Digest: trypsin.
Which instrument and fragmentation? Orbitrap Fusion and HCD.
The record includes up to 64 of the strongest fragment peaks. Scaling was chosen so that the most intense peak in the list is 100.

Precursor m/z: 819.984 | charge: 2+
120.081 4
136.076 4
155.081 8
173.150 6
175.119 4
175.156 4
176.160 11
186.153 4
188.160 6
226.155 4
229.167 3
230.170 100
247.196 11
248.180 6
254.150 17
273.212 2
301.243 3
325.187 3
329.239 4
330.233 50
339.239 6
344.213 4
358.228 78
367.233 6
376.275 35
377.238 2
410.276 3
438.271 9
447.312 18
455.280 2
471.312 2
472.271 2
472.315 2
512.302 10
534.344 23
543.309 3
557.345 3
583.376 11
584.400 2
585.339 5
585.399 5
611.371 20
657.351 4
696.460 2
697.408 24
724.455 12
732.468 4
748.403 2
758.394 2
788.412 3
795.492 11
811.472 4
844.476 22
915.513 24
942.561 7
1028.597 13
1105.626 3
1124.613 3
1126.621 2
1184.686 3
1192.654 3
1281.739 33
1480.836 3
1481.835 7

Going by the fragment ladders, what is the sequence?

Precursor m/z = 819.984, charge = 2+, neutral mass = 1637.953 Da.

y series, C-terminal end first, starting from the mass of water plus a proton (19.018):
y1 376.275: +357.257 = K(+229.16)
y2 447.312: +71.037 = A
y3 534.344: +87.032 = S
y4 697.408: +163.064 = Y
y5 844.476: +147.068 = F
y6 915.513: +71.037 = A
y7 1028.597: +113.084 = L/I
y? 1184.686: +156.089 = a gap consistent with R, or G + V
y? 1281.739: +97.053 = P
From the end of the y ladder to the whole peptide (MH+): 357.22 = Q with the terminal +229.16

Here is the b series, read from the N-terminus and starting from a proton (1.007):
b1 358.228: +357.221 = Q with the terminal +229.16
b2 455.280: +97.052 = P
b3 512.302: +57.022 = G
b4 611.371: +99.069 = V
b5 724.455: +113.084 = L/I
b6 795.492: +71.037 = A
b7 942.561: +147.069 = F
b8 1105.626: +163.065 = Y
b9 1192.654: +87.028 = S
Going from the last b ion to the whole peptide (MH+ minus water): 428.30 = a gap consistent with A + K(+229.16)

[TMT6plex]-QPGVIAFYSAK[TMT6plex], calculated mass 1637.955 Da, is the peptide that was matched. The steps do not tell L from I, so the letters chosen there are not shown by the ladders.

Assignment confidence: 0.99
Fragment assignments: 120.081 = imm F | 136.076 = imm Y | 155.081 = int. PG | 230.170 = whole tag | 254.150 = int. PGV | 330.233 = a1+ | 358.228 = b1+ | 367.233 = int. PGVI | 376.275 = y1+ | 438.271 = int. PGVIA | 447.312 = y2+ | 455.280 = b2+ | 512.302 = b3+ | 534.344 = y3+ | 583.376 = a4+ | 585.339 = int. PGVIAF | 611.371 = b4+ | 696.460 = a5+ | 697.408 = y4+ | 724.455 = b5+ | 795.492 = b6+ | 811.472 = prec-NH3++ | 844.476 = y5+ | 915.513 = y6+ | 942.561 = b7+ | 1028.597 = y7+ | 1105.626 = b8+ | 1184.686 = y9+ | 1192.654 = b9+ | 1281.739 = y10+